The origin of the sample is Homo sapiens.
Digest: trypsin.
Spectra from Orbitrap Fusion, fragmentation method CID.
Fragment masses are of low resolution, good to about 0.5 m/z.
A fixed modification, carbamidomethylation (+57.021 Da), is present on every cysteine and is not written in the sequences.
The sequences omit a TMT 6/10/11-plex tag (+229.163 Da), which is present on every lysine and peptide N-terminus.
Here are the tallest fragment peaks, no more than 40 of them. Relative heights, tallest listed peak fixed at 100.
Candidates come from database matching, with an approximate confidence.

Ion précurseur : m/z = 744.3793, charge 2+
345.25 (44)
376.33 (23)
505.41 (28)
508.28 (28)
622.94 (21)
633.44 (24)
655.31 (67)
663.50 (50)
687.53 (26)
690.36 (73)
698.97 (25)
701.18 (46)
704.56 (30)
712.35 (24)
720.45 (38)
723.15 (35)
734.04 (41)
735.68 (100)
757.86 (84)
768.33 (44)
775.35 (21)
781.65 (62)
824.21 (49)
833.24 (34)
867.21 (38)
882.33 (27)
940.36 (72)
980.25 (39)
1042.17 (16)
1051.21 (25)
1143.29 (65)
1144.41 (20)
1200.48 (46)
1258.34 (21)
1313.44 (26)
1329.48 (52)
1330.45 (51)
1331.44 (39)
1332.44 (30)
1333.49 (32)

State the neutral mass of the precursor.
1486.744 Da [(m/z − 1.00728) × 2].

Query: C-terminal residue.
Arginine (R)

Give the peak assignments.
b1+	345.25
b2+	508.28
b3+	655.31
y6+	720.45
precursor-H2O++	735.68
b4+	768.33
y7+	833.24
b5+	882.33
y8+	980.25
b6+	1042.17
y9+	1143.29
y9+ isotope	1144.41
b8+	1200.48
b9+	1313.44

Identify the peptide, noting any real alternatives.
DYFLNCSALR
Confidence: 99%

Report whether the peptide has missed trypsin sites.
No missed cleavages.

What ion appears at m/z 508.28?
m/z 508.28: b2+, the first 2 residues (DY), charge 1+.

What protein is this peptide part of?
Putative pre-mRNA-splicing factor ATP-dependent RNA helicase DHX32 (DHX32, Q7L7V1), residues 573 to 582.